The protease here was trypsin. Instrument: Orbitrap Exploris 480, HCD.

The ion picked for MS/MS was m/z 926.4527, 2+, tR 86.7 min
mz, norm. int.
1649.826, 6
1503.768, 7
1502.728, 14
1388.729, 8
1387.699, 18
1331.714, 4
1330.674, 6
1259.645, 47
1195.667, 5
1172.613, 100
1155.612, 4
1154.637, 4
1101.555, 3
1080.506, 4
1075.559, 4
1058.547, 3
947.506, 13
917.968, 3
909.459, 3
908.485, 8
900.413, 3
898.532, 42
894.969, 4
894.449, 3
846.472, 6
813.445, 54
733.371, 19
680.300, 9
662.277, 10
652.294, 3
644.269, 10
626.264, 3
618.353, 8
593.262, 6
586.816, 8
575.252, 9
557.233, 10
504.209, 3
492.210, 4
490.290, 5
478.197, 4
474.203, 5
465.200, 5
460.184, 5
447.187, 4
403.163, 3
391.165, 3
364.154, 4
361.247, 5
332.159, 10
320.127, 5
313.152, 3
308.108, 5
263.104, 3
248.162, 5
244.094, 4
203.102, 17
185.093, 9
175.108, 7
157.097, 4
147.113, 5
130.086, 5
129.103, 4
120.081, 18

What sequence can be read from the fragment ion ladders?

The neutral mass of the precursor (m/z 926.4527, 2+) is 1850.891 Da.

y ladder from the C-terminus, baseline water + proton = 19.018:
y1 147.113: +128.095 = K
y2 248.162: +101.049 = T
y3 361.247: +113.085 = L/I
y4 490.290: +129.043 = E
y5 618.353: +128.063 = Q
y6 733.371: +115.018 = D
y7 846.472: +113.101 = L/I
y8 947.506: +101.034 = T
y9 1075.559: +128.053 = Q
y10 1172.613: +97.054 = P
y11 1259.645: +87.032 = S
y12 1330.674: +71.029 = A
y13 1387.699: +57.025 = G
y14 1502.728: +115.029 = D
Subtracting the last y ion from MH+: 349.17 = an unread stretch

Reading from the N-terminal end, the b series starts at a proton (1.007):
b2 203.102: +202.095 = a mass that would fit A + M, or T + T
b4 465.200: +262.098 = a mass that would fit D + F, or M + M
b(n) 593.262: +128.062 = a mass that would fit Q, or A + G
b(n) 680.300: +87.038 = S

Given the precursor mass, the b ion at 203.102 and the y ion at 1502.728 break bonds that are 147.08 apart: F

Reading, N- to C-terminus: [202.095]FDGASPQTLDQELTK (unresolved stretches are given as masses). L stands for leucine or isoleucine, which have the same mass.

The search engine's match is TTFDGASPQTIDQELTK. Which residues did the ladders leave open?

- TT: calculated 202.095, observed 202.095
The whole peptide comes to 1850.890 Da, against 1850.891 measured.

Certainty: high
Interpreted peaks: Imm-F 120.081, y1-H2O 129.103, y1-NH3 130.086, y1 147.113, a2 175.108, b2-H2O 185.093, b2 203.102, internal DQ 244.094, y2 248.162, internal FD 263.104, internal SPQ 313.152, internal FDG 320.127, b3-H2O 332.159, y3 361.247, internal TFD 364.154, internal FDGA 391.165, b4-H2O 447.187, b4 465.200, y4 490.290, b5-H2O 504.209, b6-H2O 575.252, y10++ 586.816, b6 593.262, y5 618.353, a7 652.294, b7-H2O 662.277, b7 680.300, y6 733.371, y7 846.472, y8 947.506, y9-NH3 1058.547, y9 1075.559, y10-NH3 1155.612, y10 1172.613, y11 1259.645, y12 1330.674, y13 1387.699, y14 1502.728, y15 1649.826